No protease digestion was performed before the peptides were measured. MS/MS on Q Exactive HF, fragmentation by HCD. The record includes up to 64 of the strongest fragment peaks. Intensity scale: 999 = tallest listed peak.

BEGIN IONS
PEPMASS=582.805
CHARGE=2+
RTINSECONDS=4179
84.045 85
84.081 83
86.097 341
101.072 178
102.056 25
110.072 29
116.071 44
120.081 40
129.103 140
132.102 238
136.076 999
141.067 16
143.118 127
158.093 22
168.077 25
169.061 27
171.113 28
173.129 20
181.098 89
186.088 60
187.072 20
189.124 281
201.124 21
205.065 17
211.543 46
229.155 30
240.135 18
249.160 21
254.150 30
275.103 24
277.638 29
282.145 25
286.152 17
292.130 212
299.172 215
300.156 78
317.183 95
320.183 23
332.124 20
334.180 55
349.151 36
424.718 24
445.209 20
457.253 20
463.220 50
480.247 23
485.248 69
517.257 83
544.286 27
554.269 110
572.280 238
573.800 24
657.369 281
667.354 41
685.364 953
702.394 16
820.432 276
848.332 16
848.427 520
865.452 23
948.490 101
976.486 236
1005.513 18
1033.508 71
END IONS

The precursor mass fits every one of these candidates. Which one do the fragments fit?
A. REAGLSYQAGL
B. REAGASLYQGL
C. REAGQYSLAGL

Choice B, REAGASLYQGL. b and y ions with a match: 6 for A, 13 for B and 6 for C.

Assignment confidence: 99%
Identified fragments: Imm-E-H2O (84.045), Imm-L/I (86.097), Imm-Q (101.072), Imm-E (102.056), y1 (132.102), Imm-Y (136.076), int(QG-CO) (158.093), y2-H2O (171.113), int(SL-CO) (173.129), int(QG) (186.088), y2 (189.124), int(SL) (201.124), b6-H2O 2+ (277.638), b2 (286.152), int(YQ) (292.130), y3-H2O (299.172), y3-NH3 (300.156), y3 (317.183), b7-H2O 2+ (334.180), int(YQG) (349.151), b8 2+ (424.718), a5 (457.253), y4-NH3 (463.220), y4 (480.247), b5 (485.248), b10 2+ (517.257), a6 (544.286), b6-H2O (554.269), b6 (572.280), parent-H2O 2+ (573.800), a7 (657.369), b7-H2O (667.354), b7 (685.364), a8 (820.432), b8 (848.427), a9 (948.490), b9 (976.486), a10 (1005.513), b10 (1033.508)